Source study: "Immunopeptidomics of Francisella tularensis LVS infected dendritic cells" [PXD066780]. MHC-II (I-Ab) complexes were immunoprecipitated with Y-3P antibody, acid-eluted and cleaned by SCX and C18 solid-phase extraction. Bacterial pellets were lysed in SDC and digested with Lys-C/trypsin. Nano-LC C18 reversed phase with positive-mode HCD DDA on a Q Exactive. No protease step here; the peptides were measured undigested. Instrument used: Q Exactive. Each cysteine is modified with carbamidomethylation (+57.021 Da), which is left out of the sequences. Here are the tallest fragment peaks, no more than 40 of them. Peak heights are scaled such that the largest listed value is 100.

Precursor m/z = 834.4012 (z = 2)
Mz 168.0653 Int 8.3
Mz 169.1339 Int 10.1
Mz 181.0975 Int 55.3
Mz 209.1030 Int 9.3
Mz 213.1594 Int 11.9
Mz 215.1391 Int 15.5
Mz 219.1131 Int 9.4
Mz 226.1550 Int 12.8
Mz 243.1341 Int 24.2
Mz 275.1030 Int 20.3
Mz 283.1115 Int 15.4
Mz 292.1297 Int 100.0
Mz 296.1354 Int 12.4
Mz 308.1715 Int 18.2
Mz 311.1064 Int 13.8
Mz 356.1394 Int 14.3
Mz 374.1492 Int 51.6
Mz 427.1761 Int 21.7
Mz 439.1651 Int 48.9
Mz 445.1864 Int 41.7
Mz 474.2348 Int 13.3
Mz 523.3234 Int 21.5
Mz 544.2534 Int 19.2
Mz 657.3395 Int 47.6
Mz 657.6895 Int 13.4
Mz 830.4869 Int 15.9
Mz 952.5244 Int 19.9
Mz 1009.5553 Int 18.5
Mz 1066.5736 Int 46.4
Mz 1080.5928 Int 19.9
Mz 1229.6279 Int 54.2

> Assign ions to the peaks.
y3: 374.15
y4: 445.19
y5: 544.25
y6: 657.34
y9: 952.52
y10: 1009.56
y11: 1066.57
y12: 1229.63
b2: 292.13
b3: 439.17
y3-H2O: 356.14
y4-H2O: 427.18
b2-NH3: 275.10
internal-AH: 209.10
internal-VL: 213.16
internal-M(ox)Y-CO: 283.11
internal-AHS: 296.14
internal-VAH: 308.17
internal-M(ox)Y: 311.11

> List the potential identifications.
YQM(ox)YGGPVVLVAHSM
Match confidence: 0.99

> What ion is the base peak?
The peak at m/z 292.1297 belongs to b2, i.e. the first 2 residues (YQ), charge 1+.

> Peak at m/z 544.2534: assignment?
Ion y5 is the peak at m/z 544.2534: the last 5 residues (VAHSM), charge 1+.

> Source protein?
Lysosomal phospholipase A and acyltransferase (Pla2g15, Q8VEB4, Mus musculus), residues 185 to 199.